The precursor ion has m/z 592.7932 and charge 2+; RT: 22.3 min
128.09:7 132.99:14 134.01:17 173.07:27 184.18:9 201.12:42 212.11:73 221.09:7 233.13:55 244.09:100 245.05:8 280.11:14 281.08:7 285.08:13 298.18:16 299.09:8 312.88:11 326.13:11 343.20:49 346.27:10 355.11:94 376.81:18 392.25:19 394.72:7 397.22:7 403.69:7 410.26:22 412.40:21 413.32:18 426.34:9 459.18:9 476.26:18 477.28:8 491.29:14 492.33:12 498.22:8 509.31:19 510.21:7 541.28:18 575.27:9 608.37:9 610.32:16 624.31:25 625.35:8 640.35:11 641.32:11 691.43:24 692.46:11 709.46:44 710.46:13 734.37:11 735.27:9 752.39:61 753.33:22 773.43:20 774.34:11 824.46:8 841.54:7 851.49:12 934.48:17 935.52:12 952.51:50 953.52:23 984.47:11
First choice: VTPNPTVDQVD, 99%
Bond coverage: 9 of 10 | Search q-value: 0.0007 | Protein match: Iron-containing alcohol dehydrogenase (Ccel_0894, B8I8N3) | Species: Ruminiclostridium cellulolyticum | Measured neutral mass: 1183.572 Da | Specificity: one end was not made by the enzyme | Order not shown by the fragments: V1-T2
Matched peaks: 134.01 [y1]; 233.13 [y2]; 476.26 [y4]; 575.27 [y5]; 773.43 [y7]; 984.47 [y9]; 201.12 [b2]; 298.18 [b3]; 412.40 [b4]; 509.31 [b5]; 610.32 [b6]; 709.46 [b7]; 824.46 [b8]; 952.51 [b9]; 343.20 [y3-H2O]; 459.18 [y4-NH3]; 280.11 [b3-H2O]; 491.29 [b5-H2O]; 691.43 [b7-H2O]; 934.48 [b9-H2O]; 173.07 [a2]; 477.28 [y4 M+1]; 510.21 [b5 M+1]; 692.46 [b7-H2O M+1]; 710.46 [b7 M+1]; 774.34 [y7 M+1]; 953.52 [b9 M+1]

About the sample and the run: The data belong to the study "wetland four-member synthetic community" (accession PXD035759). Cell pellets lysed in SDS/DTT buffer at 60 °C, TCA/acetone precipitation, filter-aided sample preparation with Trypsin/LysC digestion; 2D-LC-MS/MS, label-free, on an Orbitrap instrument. Recorded for this sample: organism: Ruminiclostridium cellulolyticum + Desulfovibrio vulgaris + Methanospirillum hungatei + Methanosaeta concilii; strain: H10 + Hildenborough + JF-1 + GP6; material: cells (quad-culture cell pellet); medium: modified VM medium with 10 g/L cellulose. Protein digestion was performed with trypsin. Run on LTQ Orbitrap Elite, fragmented with HCD. The fragment scans are low resolution (about ±0.5 m/z).